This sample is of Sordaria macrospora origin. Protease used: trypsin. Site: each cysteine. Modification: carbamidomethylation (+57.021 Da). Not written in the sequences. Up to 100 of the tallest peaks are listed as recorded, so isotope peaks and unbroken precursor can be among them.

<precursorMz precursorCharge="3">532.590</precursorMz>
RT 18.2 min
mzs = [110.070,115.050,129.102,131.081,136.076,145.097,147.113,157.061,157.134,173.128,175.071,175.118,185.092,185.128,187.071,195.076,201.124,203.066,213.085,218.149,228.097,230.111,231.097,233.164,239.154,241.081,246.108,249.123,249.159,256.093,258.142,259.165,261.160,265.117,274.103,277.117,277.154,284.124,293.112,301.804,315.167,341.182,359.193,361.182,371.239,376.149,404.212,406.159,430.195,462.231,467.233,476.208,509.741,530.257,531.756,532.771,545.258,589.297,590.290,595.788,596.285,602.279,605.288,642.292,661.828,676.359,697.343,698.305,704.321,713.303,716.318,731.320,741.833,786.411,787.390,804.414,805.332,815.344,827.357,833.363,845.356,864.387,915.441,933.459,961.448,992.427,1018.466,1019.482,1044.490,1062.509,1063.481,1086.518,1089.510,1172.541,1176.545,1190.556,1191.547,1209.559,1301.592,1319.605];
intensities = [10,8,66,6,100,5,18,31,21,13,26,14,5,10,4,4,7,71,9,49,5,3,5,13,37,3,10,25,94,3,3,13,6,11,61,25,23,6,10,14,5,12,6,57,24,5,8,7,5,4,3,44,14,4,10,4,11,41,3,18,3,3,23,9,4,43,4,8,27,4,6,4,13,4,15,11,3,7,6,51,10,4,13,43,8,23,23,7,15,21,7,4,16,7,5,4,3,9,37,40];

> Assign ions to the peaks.
y1 147.113; y2 218.149; y4 404.212; y7 676.359; y8 804.414; y9 933.459; y9²⁺ 467.233; y10 1062.509; y11 1209.559; y11²⁺ 605.288; y12²⁺ 661.828; y13²⁺ 697.343; b2 203.066; b3 274.103; y1-H2O 129.102; y2-NH3 201.124; y3-H2O 315.167; y5-NH3²⁺ 258.142; y8-H2O 786.411; y8-NH3 787.390; y9-H2O 915.441; y10-H2O 1044.490; b3-H2O 256.093; b14-H2O²⁺ 716.318; a2 175.071; a3 246.108; int(FEE) 406.159

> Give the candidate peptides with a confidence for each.
SDALFEEQSGKADAK - 99%

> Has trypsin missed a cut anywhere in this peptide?
1 missed, following K11.